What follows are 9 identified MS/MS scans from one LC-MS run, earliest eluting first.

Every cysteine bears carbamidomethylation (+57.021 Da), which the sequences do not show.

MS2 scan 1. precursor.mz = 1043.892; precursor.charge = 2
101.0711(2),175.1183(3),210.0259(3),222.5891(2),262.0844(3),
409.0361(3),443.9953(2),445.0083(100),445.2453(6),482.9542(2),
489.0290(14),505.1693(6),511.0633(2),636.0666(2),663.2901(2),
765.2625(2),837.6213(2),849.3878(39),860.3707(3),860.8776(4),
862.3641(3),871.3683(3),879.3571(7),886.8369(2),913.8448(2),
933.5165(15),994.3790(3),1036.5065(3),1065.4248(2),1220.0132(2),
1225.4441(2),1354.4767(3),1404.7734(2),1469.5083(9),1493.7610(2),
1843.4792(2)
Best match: TCQDIDECADSEACGEAR
Confidence: 90%
Bonds covered: 10 of 17 | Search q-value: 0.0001 | Protein: Growth arrest-specific protein 6 (GAS6, Q14393) | Residues the ladder does not order: T1-C2, Q3-D4, S11-E12, A13-A17
Labelled peaks:
101.0711(2) imm. Q,175.1183(3) y1,210.0259(3) unassigned,222.5891(2) unassigned,262.0844(3) b2,
409.0361(3) unassigned,443.9953(2) unassigned,445.0083(100) unassigned,445.2453(6) unassigned,482.9542(2) unassigned,
489.0290(14) unassigned,505.1693(6) b4,511.0633(2) unassigned,636.0666(2) unassigned,663.2901(2) y6,
765.2625(2) unassigned,837.6213(2) unassigned,849.3878(39) unassigned,860.3707(3) unassigned,860.8776(4) unassigned,
862.3641(3) unassigned,871.3683(3) unassigned,879.3571(7) y8,886.8369(2) unassigned,913.8448(2) unassigned,
933.5165(15) unassigned,994.3790(3) y9,1036.5065(3) unassigned,1065.4248(2) y10,1220.0132(2) unassigned,
1225.4441(2) y11,1354.4767(3) y12,1404.7734(2) unassigned,1469.5083(9) y13,1493.7610(2) unassigned,
1843.4792(2) unassigned

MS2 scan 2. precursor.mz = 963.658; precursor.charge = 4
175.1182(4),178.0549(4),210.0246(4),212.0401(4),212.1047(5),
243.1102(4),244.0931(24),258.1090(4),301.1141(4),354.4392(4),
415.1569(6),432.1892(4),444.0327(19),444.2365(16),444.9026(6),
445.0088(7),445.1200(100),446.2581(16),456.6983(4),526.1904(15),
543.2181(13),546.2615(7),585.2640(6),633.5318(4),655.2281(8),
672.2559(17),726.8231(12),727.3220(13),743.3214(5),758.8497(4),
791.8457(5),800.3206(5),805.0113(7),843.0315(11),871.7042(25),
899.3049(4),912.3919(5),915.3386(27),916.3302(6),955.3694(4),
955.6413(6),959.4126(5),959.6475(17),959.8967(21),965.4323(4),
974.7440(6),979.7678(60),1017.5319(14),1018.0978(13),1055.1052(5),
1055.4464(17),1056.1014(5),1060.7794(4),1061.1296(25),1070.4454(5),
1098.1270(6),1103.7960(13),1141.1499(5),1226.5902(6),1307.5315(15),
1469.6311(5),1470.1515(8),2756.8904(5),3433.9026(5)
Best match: DQGNQEQDPNISNGEEEEEKEPGEVGTHNDNQER
Confidence: 90%
Bonds covered: 14 of 33 | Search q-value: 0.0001 | Protein: SPARC-like protein 1 (SPARCL1, Q14515) | Residues the ladder does not order: D1-Q2, P9-I11, S12-E21, P22-E24, G26-T27, H28-D30, N31-E33
Labelled peaks:
175.1182(4) y1,178.0549(4) unassigned,210.0246(4) unassigned,212.0401(4) unassigned,212.1047(5) unassigned,
243.1102(4) unassigned,244.0931(24) b2,258.1090(4) unassigned,301.1141(4) b3,354.4392(4) unassigned,
415.1569(6) b4,432.1892(4) unassigned,444.0327(19) unassigned,444.2365(16) unassigned,444.9026(6) unassigned,
445.0088(7) unassigned,445.1200(100) unassigned,446.2581(16) unassigned,456.6983(4) y7²⁺,526.1904(15) b5-NH3,
543.2181(13) b5,546.2615(7) y4,585.2640(6) y10²⁺,633.5318(4) unassigned,655.2281(8) b6-NH3,
672.2559(17) b6,726.8231(12) y13²⁺,727.3220(13) y13²⁺ M+1,743.3214(5) unassigned,758.8497(4) unassigned,
791.8457(5) unassigned,800.3206(5) b7,805.0113(7) unassigned,843.0315(11) unassigned,871.7042(25) y23³⁺,
899.3049(4) unassigned,912.3919(5) y7,915.3386(27) b8,916.3302(6) unassigned,955.3694(4) unassigned,
955.6413(6) unassigned,959.4126(5) p-NH3⁴⁺,959.6475(17) unassigned,959.8967(21) unassigned,965.4323(4) unassigned,
974.7440(6) unassigned,979.7678(60) y26³⁺,1017.5319(14) unassigned,1018.0978(13) y27³⁺,1055.1052(5) unassigned,
1055.4464(17) unassigned,1056.1014(5) unassigned,1060.7794(4) y28³⁺,1061.1296(25) unassigned,1070.4454(5) y9,
1098.1270(6) unassigned,1103.7960(13) y29³⁺,1141.1499(5) unassigned,1226.5902(6) unassigned,1307.5315(15) unassigned,
1469.6311(5) unassigned,1470.1515(8) unassigned,2756.8904(5) unassigned,3433.9026(5) unassigned

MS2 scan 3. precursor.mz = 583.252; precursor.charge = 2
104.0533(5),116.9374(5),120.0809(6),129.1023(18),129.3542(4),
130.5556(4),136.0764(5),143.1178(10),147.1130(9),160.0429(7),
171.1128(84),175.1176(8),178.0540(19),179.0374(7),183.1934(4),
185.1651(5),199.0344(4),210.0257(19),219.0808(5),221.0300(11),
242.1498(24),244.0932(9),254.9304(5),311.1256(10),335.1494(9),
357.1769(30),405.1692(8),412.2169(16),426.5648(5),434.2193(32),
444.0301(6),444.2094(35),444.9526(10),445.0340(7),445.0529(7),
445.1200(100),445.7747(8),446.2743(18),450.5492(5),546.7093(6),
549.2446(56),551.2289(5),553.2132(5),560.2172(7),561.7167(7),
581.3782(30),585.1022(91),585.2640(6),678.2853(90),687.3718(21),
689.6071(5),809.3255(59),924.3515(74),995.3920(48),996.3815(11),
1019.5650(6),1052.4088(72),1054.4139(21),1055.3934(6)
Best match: GLADSGCWGDK
Confidence: 99%
Bonds covered: 5 of 10 | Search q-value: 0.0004 | Protein: Alpha-protein kinase 3 (ALPK3, Q96L96) | Residues the ladder does not order: G1-L2, G6-D10
Labelled peaks:
104.0533(5) unassigned,116.9374(5) unassigned,120.0809(6) unassigned,129.1023(18) y1-H2O,129.3542(4) unassigned,
130.5556(4) unassigned,136.0764(5) unassigned,143.1178(10) a2,147.1130(9) y1,160.0429(7) unassigned,
171.1128(84) b2,175.1176(8) unassigned,178.0540(19) unassigned,179.0374(7) unassigned,183.1934(4) unassigned,
185.1651(5) unassigned,199.0344(4) unassigned,210.0257(19) unassigned,219.0808(5) unassigned,221.0300(11) unassigned,
242.1498(24) b3,244.0932(9) unassigned,254.9304(5) unassigned,311.1256(10) unassigned,335.1494(9) unassigned,
357.1769(30) b4,405.1692(8) y7²⁺,412.2169(16) unassigned,426.5648(5) unassigned,434.2193(32) unassigned,
444.0301(6) unassigned,444.2094(35) b5,444.9526(10) unassigned,445.0340(7) unassigned,445.0529(7) unassigned,
445.1200(100) unassigned,445.7747(8) unassigned,446.2743(18) unassigned,450.5492(5) unassigned,546.7093(6) unassigned,
549.2446(56) unassigned,551.2289(5) unassigned,553.2132(5) unassigned,560.2172(7) unassigned,561.7167(7) unassigned,
581.3782(30) unassigned,585.1022(91) unassigned,585.2640(6) unassigned,678.2853(90) unassigned,687.3718(21) unassigned,
689.6071(5) unassigned,809.3255(59) y7,924.3515(74) y8,995.3920(48) y9,996.3815(11) unassigned,
1019.5650(6) unassigned,1052.4088(72) unassigned,1054.4139(21) unassigned,1055.3934(6) unassigned

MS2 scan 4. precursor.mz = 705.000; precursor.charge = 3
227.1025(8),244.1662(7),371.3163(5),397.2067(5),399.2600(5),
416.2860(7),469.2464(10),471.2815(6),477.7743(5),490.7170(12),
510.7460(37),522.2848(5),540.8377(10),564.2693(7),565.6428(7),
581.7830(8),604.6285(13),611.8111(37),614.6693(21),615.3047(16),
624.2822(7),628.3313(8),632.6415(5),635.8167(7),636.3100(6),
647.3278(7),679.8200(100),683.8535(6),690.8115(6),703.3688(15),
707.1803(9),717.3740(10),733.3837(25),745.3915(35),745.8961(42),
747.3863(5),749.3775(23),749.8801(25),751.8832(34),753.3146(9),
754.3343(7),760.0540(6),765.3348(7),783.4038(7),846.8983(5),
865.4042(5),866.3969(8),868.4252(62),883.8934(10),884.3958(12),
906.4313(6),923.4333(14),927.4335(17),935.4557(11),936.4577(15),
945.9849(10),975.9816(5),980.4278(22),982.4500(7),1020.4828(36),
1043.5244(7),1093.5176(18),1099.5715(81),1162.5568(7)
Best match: NPSGHCLVDLPGLEGCYPK
Confidence: 90%
Bonds covered: 6 of 18 | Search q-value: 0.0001 | Protein: Mucin-5B (MUC5B, Q9HC84) | Residues the ladder does not order: N1-V8, G12-E14, G15-Y17, P18-K19
Labelled peaks:
227.1025(8) unassigned,244.1662(7) y2,371.3163(5) unassigned,397.2067(5) unassigned,399.2600(5) unassigned,
416.2860(7) unassigned,469.2464(10) unassigned,471.2815(6) unassigned,477.7743(5) unassigned,490.7170(12) b9²⁺,
510.7460(37) y9²⁺,522.2848(5) unassigned,540.8377(10) unassigned,564.2693(7) unassigned,565.6428(7) unassigned,
581.7830(8) unassigned,604.6285(13) unassigned,611.8111(37) unassigned,614.6693(21) unassigned,615.3047(16) unassigned,
624.2822(7) y5,628.3313(8) unassigned,632.6415(5) unassigned,635.8167(7) unassigned,636.3100(6) unassigned,
647.3278(7) unassigned,679.8200(100) unassigned,683.8535(6) unassigned,690.8115(6) unassigned,703.3688(15) unassigned,
707.1803(9) unassigned,717.3740(10) unassigned,733.3837(25) unassigned,745.3915(35) unassigned,745.8961(42) unassigned,
747.3863(5) unassigned,749.3775(23) unassigned,749.8801(25) unassigned,751.8832(34) unassigned,753.3146(9) unassigned,
754.3343(7) unassigned,760.0540(6) unassigned,765.3348(7) unassigned,783.4038(7) unassigned,846.8983(5) unassigned,
865.4042(5) b8,866.3969(8) unassigned,868.4252(62) unassigned,883.8934(10) unassigned,884.3958(12) unassigned,
906.4313(6) unassigned,923.4333(14) y8,927.4335(17) unassigned,935.4557(11) unassigned,936.4577(15) unassigned,
945.9849(10) unassigned,975.9816(5) unassigned,980.4278(22) b9,982.4500(7) unassigned,1020.4828(36) y9,
1043.5244(7) unassigned,1093.5176(18) b10,1099.5715(81) unassigned,1162.5568(7) unassigned

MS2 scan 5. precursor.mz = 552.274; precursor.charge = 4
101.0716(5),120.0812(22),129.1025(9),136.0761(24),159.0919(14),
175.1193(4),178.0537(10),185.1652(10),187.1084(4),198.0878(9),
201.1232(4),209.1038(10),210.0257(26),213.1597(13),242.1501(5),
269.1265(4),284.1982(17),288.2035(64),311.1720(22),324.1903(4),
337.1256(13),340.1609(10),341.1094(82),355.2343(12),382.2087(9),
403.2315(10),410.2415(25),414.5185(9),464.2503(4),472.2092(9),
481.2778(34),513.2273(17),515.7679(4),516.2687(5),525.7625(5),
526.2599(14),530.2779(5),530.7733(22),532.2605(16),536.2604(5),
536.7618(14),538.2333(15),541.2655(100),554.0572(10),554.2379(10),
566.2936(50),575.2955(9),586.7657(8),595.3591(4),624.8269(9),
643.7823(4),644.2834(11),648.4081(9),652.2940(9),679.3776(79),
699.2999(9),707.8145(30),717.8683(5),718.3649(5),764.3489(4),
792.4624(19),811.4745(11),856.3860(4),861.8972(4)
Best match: AHDQKVEGCFNQLLYDIR
Confidence: 99%
Bonds covered: 10 of 17 | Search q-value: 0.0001 | Protein: Tetraspanin-1 (TSPAN1, O60635) | Residues the ladder does not order: A1-H2, D3-C9
Labelled peaks:
101.0716(5) imm. Q,120.0812(22) imm. F,129.1025(9) unassigned,136.0761(24) imm. Y,159.0919(14) unassigned,
175.1193(4) y1,178.0537(10) unassigned,185.1652(10) unassigned,187.1084(4) unassigned,198.0878(9) unassigned,
201.1232(4) unassigned,209.1038(10) b2,210.0257(26) unassigned,213.1597(13) unassigned,242.1501(5) unassigned,
269.1265(4) unassigned,284.1982(17) unassigned,288.2035(64) y2,311.1720(22) unassigned,324.1903(4) unassigned,
337.1256(13) unassigned,340.1609(10) unassigned,341.1094(82) unassigned,355.2343(12) internal-QLL,382.2087(9) unassigned,
403.2315(10) y3,410.2415(25) unassigned,414.5185(9) unassigned,464.2503(4) unassigned,472.2092(9) b12³⁺,
481.2778(34) unassigned,513.2273(17) b9²⁺,515.7679(4) unassigned,516.2687(5) unassigned,525.7625(5) unassigned,
526.2599(14) unassigned,530.2779(5) unassigned,530.7733(22) unassigned,532.2605(16) unassigned,536.2604(5) unassigned,
536.7618(14) unassigned,538.2333(15) unassigned,541.2655(100) unassigned,554.0572(10) unassigned,554.2379(10) unassigned,
566.2936(50) y4,575.2955(9) unassigned,586.7657(8) b10²⁺,595.3591(4) unassigned,624.8269(9) unassigned,
643.7823(4) b11²⁺,644.2834(11) unassigned,648.4081(9) unassigned,652.2940(9) unassigned,679.3776(79) y5,
699.2999(9) b12-NH3²⁺,707.8145(30) b12²⁺,717.8683(5) unassigned,718.3649(5) unassigned,764.3489(4) b13²⁺,
792.4624(19) y6,811.4745(11) unassigned,856.3860(4) unassigned,861.8972(4) unassigned

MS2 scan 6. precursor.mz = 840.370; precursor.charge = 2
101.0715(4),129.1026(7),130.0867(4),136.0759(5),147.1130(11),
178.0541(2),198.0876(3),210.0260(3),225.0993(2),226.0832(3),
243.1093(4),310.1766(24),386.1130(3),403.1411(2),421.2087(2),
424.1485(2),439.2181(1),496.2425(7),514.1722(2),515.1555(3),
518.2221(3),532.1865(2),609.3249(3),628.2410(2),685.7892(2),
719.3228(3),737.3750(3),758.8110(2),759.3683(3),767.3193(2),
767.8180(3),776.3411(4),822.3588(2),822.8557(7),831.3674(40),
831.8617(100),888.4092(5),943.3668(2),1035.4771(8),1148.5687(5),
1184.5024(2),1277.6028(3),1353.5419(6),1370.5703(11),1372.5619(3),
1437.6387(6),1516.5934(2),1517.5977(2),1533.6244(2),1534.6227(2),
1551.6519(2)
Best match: KESMFSWDETEYK
Confidence: 90%
Bonds covered: 4 of 12 | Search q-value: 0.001 | Protein: Otoferlin (OTOF, Q9HC10) | Residues the ladder does not order: E2-T10
Labelled peaks:
101.0715(4) unassigned,129.1026(7) y1-H2O,130.0867(4) y1-NH3,136.0759(5) imm. Y,147.1130(11) y1,
178.0541(2) unassigned,198.0876(3) unassigned,210.0260(3) unassigned,225.0993(2) unassigned,226.0832(3) unassigned,
243.1093(4) unassigned,310.1766(24) y2,386.1130(3) unassigned,403.1411(2) unassigned,421.2087(2) y3-H2O,
424.1485(2) unassigned,439.2181(1) y3,496.2425(7) unassigned,514.1722(2) unassigned,515.1555(3) unassigned,
518.2221(3) unassigned,532.1865(2) unassigned,609.3249(3) unassigned,628.2410(2) unassigned,685.7892(2) b11²⁺,
719.3228(3) unassigned,737.3750(3) unassigned,758.8110(2) b12-NH3²⁺,759.3683(3) unassigned,767.3193(2) b12²⁺,
767.8180(3) y12-NH3²⁺,776.3411(4) unassigned,822.3588(2) unassigned,822.8557(7) unassigned,831.3674(40) p-H2O²⁺,
831.8617(100) p-NH3²⁺,888.4092(5) unassigned,943.3668(2) unassigned,1035.4771(8) unassigned,1148.5687(5) unassigned,
1184.5024(2) unassigned,1277.6028(3) unassigned,1353.5419(6) b11-NH3,1370.5703(11) b11,1372.5619(3) unassigned,
1437.6387(6) unassigned,1516.5934(2) b12-NH3,1517.5977(2) b12-NH3 M+1,1533.6244(2) b12,1534.6227(2) y12-NH3,
1551.6519(2) y12

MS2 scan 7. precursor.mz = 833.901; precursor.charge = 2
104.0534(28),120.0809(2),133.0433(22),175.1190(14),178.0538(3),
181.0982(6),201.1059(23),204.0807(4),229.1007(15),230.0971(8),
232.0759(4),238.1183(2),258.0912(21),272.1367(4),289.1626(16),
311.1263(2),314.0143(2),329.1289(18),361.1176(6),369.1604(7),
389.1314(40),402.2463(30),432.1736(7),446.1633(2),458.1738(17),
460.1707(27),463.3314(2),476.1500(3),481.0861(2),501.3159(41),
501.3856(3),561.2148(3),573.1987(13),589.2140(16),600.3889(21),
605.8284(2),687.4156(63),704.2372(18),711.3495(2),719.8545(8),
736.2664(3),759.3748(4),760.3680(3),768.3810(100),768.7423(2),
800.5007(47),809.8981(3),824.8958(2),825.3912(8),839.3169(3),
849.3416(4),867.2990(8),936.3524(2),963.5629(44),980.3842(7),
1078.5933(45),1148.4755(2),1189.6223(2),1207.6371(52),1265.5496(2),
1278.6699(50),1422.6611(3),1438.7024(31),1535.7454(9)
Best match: EGSDATGDGTKEKPFK
Confidence: 90%
Bonds covered: 4 of 15 | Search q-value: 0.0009 | Protein: Asparagine--tRNA ligase, cytoplasmic (NARS1, O43776) | Residues the ladder does not order: E1-D4, G7-E12, K13-K16
Labelled peaks:
104.0534(28) unassigned,120.0809(2) imm. F,133.0433(22) unassigned,175.1190(14) unassigned,178.0538(3) unassigned,
181.0982(6) unassigned,201.1059(23) unassigned,204.0807(4) unassigned,229.1007(15) unassigned,230.0971(8) unassigned,
232.0759(4) unassigned,238.1183(2) unassigned,258.0912(21) unassigned,272.1367(4) unassigned,289.1626(16) unassigned,
311.1263(2) unassigned,314.0143(2) unassigned,329.1289(18) unassigned,361.1176(6) unassigned,369.1604(7) unassigned,
389.1314(40) b4,402.2463(30) unassigned,432.1736(7) a5,446.1633(2) unassigned,458.1738(17) unassigned,
460.1707(27) b5,463.3314(2) unassigned,476.1500(3) unassigned,481.0861(2) unassigned,501.3159(41) unassigned,
501.3856(3) unassigned,561.2148(3) b6,573.1987(13) unassigned,589.2140(16) unassigned,600.3889(21) unassigned,
605.8284(2) unassigned,687.4156(63) unassigned,704.2372(18) unassigned,711.3495(2) unassigned,719.8545(8) unassigned,
736.2664(3) unassigned,759.3748(4) unassigned,760.3680(3) y15-H2O²⁺,768.3810(100) unassigned,768.7423(2) unassigned,
800.5007(47) unassigned,809.8981(3) unassigned,824.8958(2) p-H2O²⁺,825.3912(8) p-NH3²⁺,839.3169(3) unassigned,
849.3416(4) unassigned,867.2990(8) unassigned,936.3524(2) unassigned,963.5629(44) unassigned,980.3842(7) unassigned,
1078.5933(45) unassigned,1148.4755(2) b12,1189.6223(2) y11-H2O,1207.6371(52) y11,1265.5496(2) unassigned,
1278.6699(50) y12,1422.6611(3) unassigned,1438.7024(31) unassigned,1535.7454(9) unassigned

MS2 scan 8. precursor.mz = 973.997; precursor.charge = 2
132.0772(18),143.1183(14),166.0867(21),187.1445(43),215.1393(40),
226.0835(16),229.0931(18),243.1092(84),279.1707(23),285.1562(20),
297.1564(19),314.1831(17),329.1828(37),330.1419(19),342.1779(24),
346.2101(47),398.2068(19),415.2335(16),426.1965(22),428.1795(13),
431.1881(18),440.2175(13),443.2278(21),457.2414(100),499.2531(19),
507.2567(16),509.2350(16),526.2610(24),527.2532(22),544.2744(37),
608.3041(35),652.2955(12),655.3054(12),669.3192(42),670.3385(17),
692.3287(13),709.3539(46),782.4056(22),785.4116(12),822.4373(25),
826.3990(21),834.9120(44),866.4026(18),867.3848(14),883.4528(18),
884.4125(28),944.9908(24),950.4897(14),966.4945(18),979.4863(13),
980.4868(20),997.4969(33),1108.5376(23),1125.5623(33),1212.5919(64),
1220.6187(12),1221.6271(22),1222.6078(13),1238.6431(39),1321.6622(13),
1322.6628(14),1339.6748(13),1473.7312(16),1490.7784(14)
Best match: TYCKRLQVLCPEHSR
Confidence: 90%
Bonds covered: 3 of 14 | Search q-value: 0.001 | Protein: CXXC-type zinc finger protein 1 (CXXC1, Q9P0U4) | Residues the ladder does not order: T1-R5, V8-R15
Labelled peaks:
132.0772(18) unassigned,143.1183(14) unassigned,166.0867(21) unassigned,187.1445(43) unassigned,215.1393(40) unassigned,
226.0835(16) unassigned,229.0931(18) unassigned,243.1092(84) unassigned,279.1707(23) unassigned,285.1562(20) unassigned,
297.1564(19) unassigned,314.1831(17) unassigned,329.1828(37) unassigned,330.1419(19) unassigned,342.1779(24) unassigned,
346.2101(47) unassigned,398.2068(19) unassigned,415.2335(16) unassigned,426.1965(22) unassigned,428.1795(13) unassigned,
431.1881(18) unassigned,440.2175(13) unassigned,443.2278(21) unassigned,457.2414(100) unassigned,499.2531(19) y8²⁺,
507.2567(16) unassigned,509.2350(16) unassigned,526.2610(24) unassigned,527.2532(22) unassigned,544.2744(37) unassigned,
608.3041(35) internal-YCKR,652.2955(12) unassigned,655.3054(12) unassigned,669.3192(42) unassigned,670.3385(17) unassigned,
692.3287(13) b5-NH3,709.3539(46) b5,782.4056(22) unassigned,785.4116(12) unassigned,822.4373(25) b6,
826.3990(21) unassigned,834.9120(44) b13-NH3²⁺,866.4026(18) unassigned,867.3848(14) unassigned,883.4528(18) unassigned,
884.4125(28) unassigned,944.9908(24) unassigned,950.4897(14) b7,966.4945(18) unassigned,979.4863(13) y8-H2O,
980.4868(20) unassigned,997.4969(33) y8,1108.5376(23) y9-NH3,1125.5623(33) y9,1212.5919(64) unassigned,
1220.6187(12) y10-H2O,1221.6271(22) y10-NH3,1222.6078(13) unassigned,1238.6431(39) y10,1321.6622(13) unassigned,
1322.6628(14) unassigned,1339.6748(13) unassigned,1473.7312(16) unassigned,1490.7784(14) unassigned

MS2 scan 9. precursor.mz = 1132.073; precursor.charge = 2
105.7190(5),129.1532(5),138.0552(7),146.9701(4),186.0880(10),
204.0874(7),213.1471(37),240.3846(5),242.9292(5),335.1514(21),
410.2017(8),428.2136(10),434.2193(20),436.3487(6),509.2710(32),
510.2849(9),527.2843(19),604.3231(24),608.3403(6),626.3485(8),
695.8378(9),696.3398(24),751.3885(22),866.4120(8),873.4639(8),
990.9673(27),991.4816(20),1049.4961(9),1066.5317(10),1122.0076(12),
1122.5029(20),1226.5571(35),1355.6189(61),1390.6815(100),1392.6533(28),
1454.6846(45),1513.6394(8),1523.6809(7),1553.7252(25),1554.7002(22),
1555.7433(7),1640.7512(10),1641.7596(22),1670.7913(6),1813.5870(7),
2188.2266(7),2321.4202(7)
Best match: LDAPIISYPPFPGNESNYLR
Confidence: 90%
Bonds covered: 5 of 19 | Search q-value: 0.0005 | Protein: Radial spoke head protein 4 homolog A (RSPH4A, Q5TD94) | Residues the ladder does not order: L1-I5, P9-F11, P12-R20
Labelled peaks:
105.7190(5) unassigned,129.1532(5) unassigned,138.0552(7) unassigned,146.9701(4) unassigned,186.0880(10) unassigned,
204.0874(7) unassigned,213.1471(37) unassigned,240.3846(5) unassigned,242.9292(5) unassigned,335.1514(21) unassigned,
410.2017(8) unassigned,428.2136(10) unassigned,434.2193(20) unassigned,436.3487(6) unassigned,509.2710(32) unassigned,
510.2849(9) b5,527.2843(19) unassigned,604.3231(24) unassigned,608.3403(6) unassigned,626.3485(8) unassigned,
695.8378(9) y12²⁺,696.3398(24) unassigned,751.3885(22) unassigned,866.4120(8) unassigned,873.4639(8) b8,
990.9673(27) unassigned,991.4816(20) unassigned,1049.4961(9) y9,1066.5317(10) y19-H2O²⁺,1122.0076(12) unassigned,
1122.5029(20) unassigned,1226.5571(35) unassigned,1355.6189(61) unassigned,1390.6815(100) y12,1392.6533(28) unassigned,
1454.6846(45) unassigned,1513.6394(8) unassigned,1523.6809(7) unassigned,1553.7252(25) y13,1554.7002(22) unassigned,
1555.7433(7) unassigned,1640.7512(10) y14,1641.7596(22) unassigned,1670.7913(6) unassigned,1813.5870(7) unassigned,
2188.2266(7) unassigned,2321.4202(7) unassigned

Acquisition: The sample originates from Homo sapiens. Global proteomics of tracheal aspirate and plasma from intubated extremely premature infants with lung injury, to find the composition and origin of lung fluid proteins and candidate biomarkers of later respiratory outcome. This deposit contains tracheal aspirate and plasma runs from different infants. Sample conditions: material: tracheal aspirate; clinical group: intubated premature infant with lung injury. The sample was digested using trypsin. Instrument and fragmentation method: Q Exactive, HCD.